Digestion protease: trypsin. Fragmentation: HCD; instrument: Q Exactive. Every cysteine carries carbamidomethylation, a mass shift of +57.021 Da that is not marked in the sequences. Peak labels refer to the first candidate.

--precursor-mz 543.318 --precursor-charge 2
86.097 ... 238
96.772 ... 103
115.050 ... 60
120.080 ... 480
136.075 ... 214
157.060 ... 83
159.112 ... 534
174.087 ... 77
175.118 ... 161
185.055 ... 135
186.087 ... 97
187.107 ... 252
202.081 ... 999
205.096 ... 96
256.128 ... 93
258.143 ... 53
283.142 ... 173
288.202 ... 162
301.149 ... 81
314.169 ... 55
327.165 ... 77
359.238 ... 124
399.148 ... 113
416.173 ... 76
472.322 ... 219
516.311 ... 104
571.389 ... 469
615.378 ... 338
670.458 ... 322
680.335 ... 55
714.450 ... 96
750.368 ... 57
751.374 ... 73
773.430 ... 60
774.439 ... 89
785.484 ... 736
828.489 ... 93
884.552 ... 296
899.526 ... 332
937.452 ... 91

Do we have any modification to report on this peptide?
The answer is no.

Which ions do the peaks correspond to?
  86.097 imm(L/I)
  159.112 a2
  175.118 y1
  187.107 b2
  258.143 b3
  288.202 y2
  516.311 y4
  615.378 y5
  714.450 y6
  828.489 y7
  899.526 y8

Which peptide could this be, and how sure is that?
SVANVVEVLR (very high)

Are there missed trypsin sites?
None present.

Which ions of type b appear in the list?
b2 and b3.